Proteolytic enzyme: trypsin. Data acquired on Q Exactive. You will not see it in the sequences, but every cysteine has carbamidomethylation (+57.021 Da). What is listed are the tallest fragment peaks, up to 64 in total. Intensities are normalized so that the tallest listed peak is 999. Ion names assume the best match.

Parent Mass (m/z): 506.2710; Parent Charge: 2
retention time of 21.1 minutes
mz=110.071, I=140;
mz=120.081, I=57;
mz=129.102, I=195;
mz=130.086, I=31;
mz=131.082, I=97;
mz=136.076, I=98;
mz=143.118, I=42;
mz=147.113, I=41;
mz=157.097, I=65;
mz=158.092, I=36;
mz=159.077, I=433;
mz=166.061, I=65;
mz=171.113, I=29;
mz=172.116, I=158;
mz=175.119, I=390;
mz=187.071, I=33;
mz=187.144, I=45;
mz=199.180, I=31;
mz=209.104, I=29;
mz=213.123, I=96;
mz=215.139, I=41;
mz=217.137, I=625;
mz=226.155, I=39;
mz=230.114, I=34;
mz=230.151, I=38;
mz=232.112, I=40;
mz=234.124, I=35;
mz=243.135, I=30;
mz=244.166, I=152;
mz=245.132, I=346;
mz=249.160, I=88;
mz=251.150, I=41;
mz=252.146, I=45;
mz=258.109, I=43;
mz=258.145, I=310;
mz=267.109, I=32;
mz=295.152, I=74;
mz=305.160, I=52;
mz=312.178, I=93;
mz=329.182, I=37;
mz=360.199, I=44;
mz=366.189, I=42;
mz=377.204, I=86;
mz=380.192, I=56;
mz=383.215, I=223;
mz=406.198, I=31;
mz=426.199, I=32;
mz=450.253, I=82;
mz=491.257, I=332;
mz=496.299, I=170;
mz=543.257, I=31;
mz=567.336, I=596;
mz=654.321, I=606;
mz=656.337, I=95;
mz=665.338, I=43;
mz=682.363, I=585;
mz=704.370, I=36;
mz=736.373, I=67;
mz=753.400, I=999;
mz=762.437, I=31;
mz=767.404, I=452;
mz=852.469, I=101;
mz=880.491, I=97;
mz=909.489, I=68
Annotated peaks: [(175.119, "y1 +R"), (491.257, "y5"), (654.321, "y6 +Y"), (767.404, "y7 +I"), (880.491, "y8 +L"), (245.132, "b2 +ML"), (158.092, "y1-NH3"), (217.137, "a2"), (230.114, "int(GAT)"), (136.076, "immonium Y")]
Sequences that fit: {"MLIYGATSR": 0.90}
Precursor error: +5.5 ppm
Share of listed intensity explained: 33%
Cleavages seen: 5 of 8
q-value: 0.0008
Neutral mass: 1010.527 Da